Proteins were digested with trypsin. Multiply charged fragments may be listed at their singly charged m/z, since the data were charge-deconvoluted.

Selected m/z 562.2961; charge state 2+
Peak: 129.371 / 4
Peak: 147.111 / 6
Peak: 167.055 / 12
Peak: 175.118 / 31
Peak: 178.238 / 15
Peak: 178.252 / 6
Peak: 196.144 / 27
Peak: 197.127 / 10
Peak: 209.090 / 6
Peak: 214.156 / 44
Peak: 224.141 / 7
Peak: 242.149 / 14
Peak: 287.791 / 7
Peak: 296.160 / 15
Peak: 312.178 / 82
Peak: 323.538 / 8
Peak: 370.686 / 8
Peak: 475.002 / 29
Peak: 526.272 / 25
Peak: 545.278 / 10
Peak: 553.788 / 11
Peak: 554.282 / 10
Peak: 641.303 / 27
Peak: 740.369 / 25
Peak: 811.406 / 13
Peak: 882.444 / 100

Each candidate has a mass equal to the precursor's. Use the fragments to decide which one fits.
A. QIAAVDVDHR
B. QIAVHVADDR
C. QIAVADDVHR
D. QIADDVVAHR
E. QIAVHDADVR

Pick A, QIAAVDVDHR. b and y ions with a match: 9 for A, 4 for B, 7 for C, 5 for D and 4 for E.

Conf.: 99%
Peaks accounted for:
175.118 → y1
214.156 → a2
224.141 → b2-18
242.149 → b2
296.160 → b3-17
312.178 → y2
370.686 → y6^2
526.272 → y4
553.788 → parent-17^2
641.303 → y5
740.369 → y6
811.406 → y7
882.444 → y8